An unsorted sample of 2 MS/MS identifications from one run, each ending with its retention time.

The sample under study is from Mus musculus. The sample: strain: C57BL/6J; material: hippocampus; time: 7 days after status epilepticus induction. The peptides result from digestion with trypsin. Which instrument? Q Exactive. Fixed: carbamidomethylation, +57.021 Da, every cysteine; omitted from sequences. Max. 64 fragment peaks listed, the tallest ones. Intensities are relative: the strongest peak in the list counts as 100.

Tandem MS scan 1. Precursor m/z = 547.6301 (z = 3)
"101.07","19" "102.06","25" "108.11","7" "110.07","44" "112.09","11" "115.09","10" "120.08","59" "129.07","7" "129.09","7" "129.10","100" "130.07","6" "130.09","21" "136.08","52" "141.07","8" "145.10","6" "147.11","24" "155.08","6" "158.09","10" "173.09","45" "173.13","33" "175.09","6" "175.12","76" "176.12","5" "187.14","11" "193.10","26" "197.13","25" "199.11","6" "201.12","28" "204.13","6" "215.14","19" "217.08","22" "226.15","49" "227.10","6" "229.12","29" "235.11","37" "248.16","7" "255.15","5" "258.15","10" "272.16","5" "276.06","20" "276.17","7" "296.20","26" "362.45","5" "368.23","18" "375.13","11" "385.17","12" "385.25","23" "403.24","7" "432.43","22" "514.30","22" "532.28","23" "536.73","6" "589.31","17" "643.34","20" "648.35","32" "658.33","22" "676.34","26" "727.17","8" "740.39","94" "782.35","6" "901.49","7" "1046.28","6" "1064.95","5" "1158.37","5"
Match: RVFEGSPKPEEPLR
P(correct): 99%
Competing matches: -
Annotated peaks: {"102.06": "imm E", "112.09": "imm R-17", "120.08": "b2-17^2+", "158.09": "y1-17", "175.12": "y1", "176.12": "y1 13C", "368.23": "y3-17", "385.25": "y3", "403.24": "b3", "514.30": "y4", "532.28": "b4", "589.31": "b5", "643.34": "y5", "648.35": "a6", "658.33": "b6-18", "676.34": "b6", "740.39": "y6", "901.49": "b8"}
Eluted at 35.2 min

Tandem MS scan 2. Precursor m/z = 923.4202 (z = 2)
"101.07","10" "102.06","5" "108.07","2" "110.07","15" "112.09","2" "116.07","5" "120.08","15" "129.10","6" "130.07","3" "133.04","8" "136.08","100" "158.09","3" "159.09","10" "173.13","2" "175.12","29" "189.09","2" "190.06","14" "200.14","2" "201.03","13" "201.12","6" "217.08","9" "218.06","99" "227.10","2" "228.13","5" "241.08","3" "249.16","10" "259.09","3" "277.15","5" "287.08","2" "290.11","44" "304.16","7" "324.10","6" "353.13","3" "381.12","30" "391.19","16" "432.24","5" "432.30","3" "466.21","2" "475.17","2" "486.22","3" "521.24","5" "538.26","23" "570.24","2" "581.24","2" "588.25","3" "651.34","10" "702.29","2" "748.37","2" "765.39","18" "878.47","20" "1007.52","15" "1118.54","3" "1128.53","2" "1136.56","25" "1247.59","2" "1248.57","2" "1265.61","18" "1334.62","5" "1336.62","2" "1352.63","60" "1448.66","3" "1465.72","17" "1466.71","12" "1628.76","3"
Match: GCYLSEEELNIFSER
P(correct): 99%
Competing matches: -
Annotated peaks: {"102.06": "imm E", "112.09": "imm R-17", "120.08": "imm F", "133.04": "imm C(cam)", "136.08": "imm Y", "158.09": "y1-17", "173.13": "int. LS-28", "175.12": "y1", "189.09": "int. SE-28", "190.06": "a2", "200.14": "int. LN-28", "201.12": "int. LS", "217.08": "int. SE", "218.06": "b2", "228.13": "int. LN", "241.08": "int. EE-18", "249.16": "int. YL-28", "259.09": "int. EE", "277.15": "int. YL", "304.16": "y2", "324.10": "int. CY", "353.13": "a3", "381.12": "b3", "391.19": "y3", "475.17": "int. SEEE", "486.22": "int. EELN", "521.24": "y4-17", "538.26": "y4", "581.24": "b5", "651.34": "y5", "748.37": "y6-17", "765.39": "y6", "878.47": "y7", "1007.52": "y8", "1118.54": "y9-18", "1136.56": "y9", "1247.59": "y10-18", "1248.57": "y10-17", "1265.61": "y10", "1334.62": "y11-18", "1352.63": "y11", "1465.72": "y12"}
Eluted at 66.9 min